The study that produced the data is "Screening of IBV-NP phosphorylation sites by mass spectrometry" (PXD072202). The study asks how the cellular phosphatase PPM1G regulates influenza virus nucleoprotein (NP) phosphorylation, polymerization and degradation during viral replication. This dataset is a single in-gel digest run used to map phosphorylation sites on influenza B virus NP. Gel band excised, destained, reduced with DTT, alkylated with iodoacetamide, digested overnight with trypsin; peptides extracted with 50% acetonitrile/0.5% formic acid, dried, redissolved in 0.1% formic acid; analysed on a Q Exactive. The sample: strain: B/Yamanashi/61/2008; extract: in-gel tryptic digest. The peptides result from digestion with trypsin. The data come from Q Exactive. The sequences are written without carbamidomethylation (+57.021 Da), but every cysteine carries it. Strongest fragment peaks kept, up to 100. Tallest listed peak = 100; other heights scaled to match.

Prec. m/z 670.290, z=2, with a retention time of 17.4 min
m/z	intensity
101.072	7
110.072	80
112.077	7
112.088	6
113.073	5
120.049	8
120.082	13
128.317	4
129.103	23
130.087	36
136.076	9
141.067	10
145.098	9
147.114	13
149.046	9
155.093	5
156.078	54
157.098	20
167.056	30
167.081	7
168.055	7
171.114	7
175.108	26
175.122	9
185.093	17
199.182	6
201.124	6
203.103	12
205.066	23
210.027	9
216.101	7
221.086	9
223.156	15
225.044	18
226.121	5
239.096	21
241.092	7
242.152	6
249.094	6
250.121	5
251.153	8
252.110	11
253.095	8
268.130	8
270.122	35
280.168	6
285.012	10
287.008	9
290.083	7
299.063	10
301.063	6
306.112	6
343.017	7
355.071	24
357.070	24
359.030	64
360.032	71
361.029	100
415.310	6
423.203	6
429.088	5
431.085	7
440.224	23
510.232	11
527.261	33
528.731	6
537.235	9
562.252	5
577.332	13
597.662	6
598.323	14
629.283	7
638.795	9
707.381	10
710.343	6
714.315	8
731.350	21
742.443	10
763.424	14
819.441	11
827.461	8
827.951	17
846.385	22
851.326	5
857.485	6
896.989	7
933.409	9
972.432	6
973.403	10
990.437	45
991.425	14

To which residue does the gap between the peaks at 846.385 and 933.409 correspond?
The match is serine (S): gap 87.024, residue mass 87.032.

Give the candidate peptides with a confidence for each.
TTM[+15.9949]GSDGFSGLNH, 99%

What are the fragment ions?
ion	m/z
imm. H	110.072
imm. F	120.082
y(1)	156.078
a(2)	175.108
b(2)-H2O	185.093
b(2)	203.103
y(2)-H2O	252.110
y(2)-NH3	253.095
y(2)	270.122
internal-TM[+15.9949]G	306.112
y(4)-NH3	423.203
y(4)	440.224
y(5)-NH3	510.232
y(5)	527.261
y(7)-NH3	714.315
y(7)	731.350
y(8)	846.385
y(9)	933.409
y(10)-H2O	972.432
y(10)-NH3	973.403
y(10)	990.437

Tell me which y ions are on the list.
y1, y2, y4, y5, y7, y8, y9 and y10.

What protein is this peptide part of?
Nucleoprotein (NP, A0A6G9JWQ2, Influenza B), residues 184 to 196.